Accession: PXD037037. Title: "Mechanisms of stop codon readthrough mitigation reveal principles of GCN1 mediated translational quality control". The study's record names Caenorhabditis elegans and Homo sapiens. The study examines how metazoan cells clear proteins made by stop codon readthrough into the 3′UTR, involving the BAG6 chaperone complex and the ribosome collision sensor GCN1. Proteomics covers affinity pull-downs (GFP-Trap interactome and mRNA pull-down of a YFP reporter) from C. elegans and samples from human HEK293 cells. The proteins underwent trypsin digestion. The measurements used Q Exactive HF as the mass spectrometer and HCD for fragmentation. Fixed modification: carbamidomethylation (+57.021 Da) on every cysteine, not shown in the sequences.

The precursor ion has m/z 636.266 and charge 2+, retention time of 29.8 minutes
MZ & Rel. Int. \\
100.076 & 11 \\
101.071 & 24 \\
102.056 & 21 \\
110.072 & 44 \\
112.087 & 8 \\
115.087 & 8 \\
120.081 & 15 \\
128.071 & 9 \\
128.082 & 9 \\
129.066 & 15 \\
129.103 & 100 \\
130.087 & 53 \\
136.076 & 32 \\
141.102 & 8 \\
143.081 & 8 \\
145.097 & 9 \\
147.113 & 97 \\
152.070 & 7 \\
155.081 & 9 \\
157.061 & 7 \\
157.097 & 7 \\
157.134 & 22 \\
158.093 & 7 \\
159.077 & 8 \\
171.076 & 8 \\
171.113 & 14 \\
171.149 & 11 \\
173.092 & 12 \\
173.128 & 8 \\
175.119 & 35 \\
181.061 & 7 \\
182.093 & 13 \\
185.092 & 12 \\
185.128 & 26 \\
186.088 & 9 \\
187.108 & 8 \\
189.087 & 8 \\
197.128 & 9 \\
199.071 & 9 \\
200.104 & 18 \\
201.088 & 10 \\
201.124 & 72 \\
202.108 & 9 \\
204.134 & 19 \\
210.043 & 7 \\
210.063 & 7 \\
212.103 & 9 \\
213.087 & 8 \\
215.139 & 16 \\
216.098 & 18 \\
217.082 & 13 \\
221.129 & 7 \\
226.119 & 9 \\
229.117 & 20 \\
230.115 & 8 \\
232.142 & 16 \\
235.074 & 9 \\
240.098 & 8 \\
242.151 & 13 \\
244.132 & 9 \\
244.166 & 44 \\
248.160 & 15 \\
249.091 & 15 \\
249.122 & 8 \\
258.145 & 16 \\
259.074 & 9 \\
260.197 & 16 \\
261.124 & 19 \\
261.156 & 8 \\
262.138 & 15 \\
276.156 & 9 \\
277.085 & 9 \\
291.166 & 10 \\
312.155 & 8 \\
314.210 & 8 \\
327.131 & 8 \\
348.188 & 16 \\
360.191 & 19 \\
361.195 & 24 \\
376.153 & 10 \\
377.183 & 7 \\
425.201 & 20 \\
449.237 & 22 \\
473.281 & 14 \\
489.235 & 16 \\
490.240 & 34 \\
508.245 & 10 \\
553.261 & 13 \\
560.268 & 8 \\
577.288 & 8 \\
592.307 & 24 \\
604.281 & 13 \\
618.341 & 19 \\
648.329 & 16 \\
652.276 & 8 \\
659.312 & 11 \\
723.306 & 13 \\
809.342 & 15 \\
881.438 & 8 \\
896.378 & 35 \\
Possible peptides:
1) DLM(+15.99)SCAQ(+0.98)TGSGK (confidence 80%)
Precursor neutral mass: 1270.517 Da
Annotated peaks:
y1-H2O	129.103
y1-NH3	130.087
y1	147.113
y2-NH3	187.108
a2	201.124
y2	204.134
b2	229.117
y3	291.166
b3-CH4SO	312.155
y4	348.188
b3	376.153
y5	449.237
y6-H2O	560.268
y8	809.342
y9	896.378